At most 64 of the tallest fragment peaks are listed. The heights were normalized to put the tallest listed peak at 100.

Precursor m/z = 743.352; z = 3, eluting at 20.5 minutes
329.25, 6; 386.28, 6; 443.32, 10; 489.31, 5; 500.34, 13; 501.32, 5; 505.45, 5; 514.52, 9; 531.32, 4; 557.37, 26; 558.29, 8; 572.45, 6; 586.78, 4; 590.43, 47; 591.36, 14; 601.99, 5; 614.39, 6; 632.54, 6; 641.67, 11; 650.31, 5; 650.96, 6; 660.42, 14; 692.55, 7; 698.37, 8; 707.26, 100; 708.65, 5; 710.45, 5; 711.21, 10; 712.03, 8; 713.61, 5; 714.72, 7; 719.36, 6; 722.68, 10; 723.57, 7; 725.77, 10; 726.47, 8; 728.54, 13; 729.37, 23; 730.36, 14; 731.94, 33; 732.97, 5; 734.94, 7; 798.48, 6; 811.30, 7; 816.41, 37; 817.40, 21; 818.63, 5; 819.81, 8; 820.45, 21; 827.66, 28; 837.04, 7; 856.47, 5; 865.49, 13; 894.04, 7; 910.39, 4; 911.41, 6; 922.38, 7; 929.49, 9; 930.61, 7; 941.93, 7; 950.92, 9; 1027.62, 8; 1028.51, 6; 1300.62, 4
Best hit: [TMT6plex]-DGSTPGPGEGSQLSN[Deamidated]GGGGGPGR (confidence 0.80); alternatively another sequence or form (confidence 0.20)
Precursor neutral mass: 2227.034 Da
Fragment annotation:
| m/z | ion |
|---|---|
| 329.25 | y3 |
| 386.28 | y4 |
| 443.32 | y5 |
| 500.34 | y6 |
| 557.37 | y7 |
| 614.39 | y8 |
| 729.37 | y9 |
| 816.41 | y10 |
| 929.49 | y11 |
| 489.31 | b3 |
| 590.43 | b4 |
| 514.52 | b9^2 |
| 707.26 | b13^2 |
| 950.92 | b20^2 |
| 798.48 | y10-H2O |
| 572.45 | b4-H2O |
| 726.47 | b6-H2O |
| 641.67 | b12-H2O^2 |
| 827.66 | b16-H2O^2 |
| 1027.62 | b9 or b22^2 |
| 501.32 | y6 M+1 |
| 558.29 | y7 M+1 |
| 591.36 | b4 M+1 |
| 730.36 | y9 M+1 |
| 817.40 | y10 M+1 |
| 930.61 | y11 M+1 |

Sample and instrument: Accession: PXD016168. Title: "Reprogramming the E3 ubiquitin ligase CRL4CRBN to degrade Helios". The biological source of the sample is Homo sapiens. For digestion, trypsin was used. Data were collected with CID fragmentation on Orbitrap Fusion Lumos. Fragment masses are of low resolution, good to about 0.5 m/z.